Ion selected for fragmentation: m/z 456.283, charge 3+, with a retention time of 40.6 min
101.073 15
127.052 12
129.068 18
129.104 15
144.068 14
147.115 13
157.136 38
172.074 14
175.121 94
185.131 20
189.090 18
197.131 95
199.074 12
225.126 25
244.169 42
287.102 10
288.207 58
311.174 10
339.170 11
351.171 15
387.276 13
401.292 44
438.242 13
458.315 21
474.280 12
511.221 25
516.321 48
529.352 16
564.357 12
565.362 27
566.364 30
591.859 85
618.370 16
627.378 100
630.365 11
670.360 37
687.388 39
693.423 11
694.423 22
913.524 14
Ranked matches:
#1 LALRPEGTAAIVR, almost certain, 99%
Mods: none; Theoretical neutral mass: 1365.8092 Da; Backbone bonds with an ion: 7 of 12; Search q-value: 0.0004; Source protein: Histidine--tRNA ligase (hisS, A0AAW9JWI3); Protein positions: 76-88; Organism: Carnobacterium maltaromaticum
Peak identities:
101.073 15 ?
127.052 12 ?
129.068 18 ?
129.104 15 ?
144.068 14 ?
147.115 13 ?
157.136 38 a2+
172.074 14 ?
175.121 94 y1+
185.131 20 b2+
189.090 18 ?
197.131 95 ?
199.074 12 ?
225.126 25 ?
244.169 42 ?
287.102 10 ?
288.207 58 ?
311.174 10 ?
339.170 11 ?
351.171 15 ?
387.276 13 y3+
401.292 44 ?
438.242 13 ?
458.315 21 y4+
474.280 12 ?
511.221 25 ?
516.321 48 ?
529.352 16 y5+
564.357 12 ?
565.362 27 ?
566.364 30 ?
591.859 85 y11++
618.370 16 y12-H2O++
627.378 100 y12++
630.365 11 ?
670.360 37 ?
687.388 39 ?
693.423 11 ?
694.423 22 ?
913.524 14 y9+

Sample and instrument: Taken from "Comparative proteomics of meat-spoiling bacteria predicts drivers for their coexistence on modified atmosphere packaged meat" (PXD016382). Sample details: material: bacterial cells; medium: meat simulation medium; time: exponential growth phase. The protein sample was treated with trypsin for digestion. The instrument was Q Exactive HF-X, and the fragmentation method was HCD.